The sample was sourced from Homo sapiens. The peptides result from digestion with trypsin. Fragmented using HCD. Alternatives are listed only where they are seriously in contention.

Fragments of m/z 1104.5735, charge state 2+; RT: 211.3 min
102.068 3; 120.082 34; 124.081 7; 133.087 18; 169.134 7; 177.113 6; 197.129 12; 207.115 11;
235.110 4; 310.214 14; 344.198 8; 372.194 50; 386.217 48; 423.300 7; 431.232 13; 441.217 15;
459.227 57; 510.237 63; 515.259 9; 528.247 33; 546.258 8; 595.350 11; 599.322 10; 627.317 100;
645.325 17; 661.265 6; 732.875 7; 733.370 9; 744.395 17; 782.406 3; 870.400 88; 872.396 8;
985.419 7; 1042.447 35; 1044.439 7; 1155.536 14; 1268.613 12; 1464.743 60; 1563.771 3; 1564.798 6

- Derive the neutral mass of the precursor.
  Take the m/z, subtract 1.00728, multiply what remains by 2, and you get 2207.132 Da.

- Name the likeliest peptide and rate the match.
  (pyro)-QLFSSVVPVLLGDPEEEPGGR (confidence 0.99)

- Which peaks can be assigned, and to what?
  - 627.317: b6-H2O
- 870.400: y8
- 1464.743: y14
- 459.227: b4
- 372.194: b3
- 386.217: y4
- 1042.447: y10
- 120.082: imm F
- 528.247: b5-H2O
- 645.325: b6
- 744.395: b7
- 441.217: b4-H2O
- 310.214: internal PVL
- 1155.536: y11
- 431.232: a4
- 197.129: a2
- 1268.613: y12
- 207.115: b2-H2O
- 595.350: internal PVLLGD
- 515.259: y5
- 733.370: y14++ 13C
- 344.198: a3
- 546.258: b5
- 732.875: y14++
- 985.419: y9
- 423.300: internal PVLL
- 235.110: internal FS
- 782.406: y15++

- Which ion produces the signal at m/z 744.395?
  That's b7 at m/z 744.395, in other words the first 7 residues (QLFSSVV), charge 1+.

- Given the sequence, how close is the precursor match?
  The m/z calculates to 1104.5628, so the error is +9.7 ppm.

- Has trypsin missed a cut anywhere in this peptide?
  None were missed.

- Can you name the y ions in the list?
  y4, y5, y8, y9, y10, y11, y12, y14 and y15.